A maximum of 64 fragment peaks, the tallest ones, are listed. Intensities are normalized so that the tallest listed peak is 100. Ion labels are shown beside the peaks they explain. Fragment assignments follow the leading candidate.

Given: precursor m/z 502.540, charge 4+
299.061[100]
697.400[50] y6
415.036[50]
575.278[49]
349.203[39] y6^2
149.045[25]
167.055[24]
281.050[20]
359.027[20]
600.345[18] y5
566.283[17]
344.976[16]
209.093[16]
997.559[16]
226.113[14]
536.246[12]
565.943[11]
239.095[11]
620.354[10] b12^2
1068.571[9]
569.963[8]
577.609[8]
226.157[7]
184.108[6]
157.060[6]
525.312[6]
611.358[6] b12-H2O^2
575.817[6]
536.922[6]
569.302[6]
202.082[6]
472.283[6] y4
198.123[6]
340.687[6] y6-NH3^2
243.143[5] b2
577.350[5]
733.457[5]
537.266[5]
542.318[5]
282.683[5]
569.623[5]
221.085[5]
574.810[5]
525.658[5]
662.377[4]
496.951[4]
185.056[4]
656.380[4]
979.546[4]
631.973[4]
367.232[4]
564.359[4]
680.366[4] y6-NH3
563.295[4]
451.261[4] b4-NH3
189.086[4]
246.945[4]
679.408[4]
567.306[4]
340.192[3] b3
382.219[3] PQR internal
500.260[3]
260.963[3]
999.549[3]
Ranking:
1) NKPKKPLTSSSAAPQRPIS [90%]
Chemical formula: C87H151N27O27
Calculated mass: 2006.1273 Da
Matched intensity: 21%
Cleavages seen: 6 of 18
Source protein: Microtubule-associated protein RP/EB family member 1 (MAPRE1, Q15691)
Protein positions: 147-165
Organism: Homo sapiens
Neutral mass: 2006.131 Da
Order not fixed by the main ion series: N1-K2, K4-A12, R16-S19

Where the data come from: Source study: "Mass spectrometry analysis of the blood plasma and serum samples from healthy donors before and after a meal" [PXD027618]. Taxon: Homo sapiens. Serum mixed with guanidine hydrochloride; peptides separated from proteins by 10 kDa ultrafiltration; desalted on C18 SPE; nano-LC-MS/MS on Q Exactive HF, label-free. Sample conditions: material: blood serum; clinical group: healthy; extract: endogenous peptides (below 10 kDa ultrafiltrate, C18 desalted). The peptides were measured without protease digestion. Instrument: Q Exactive HF.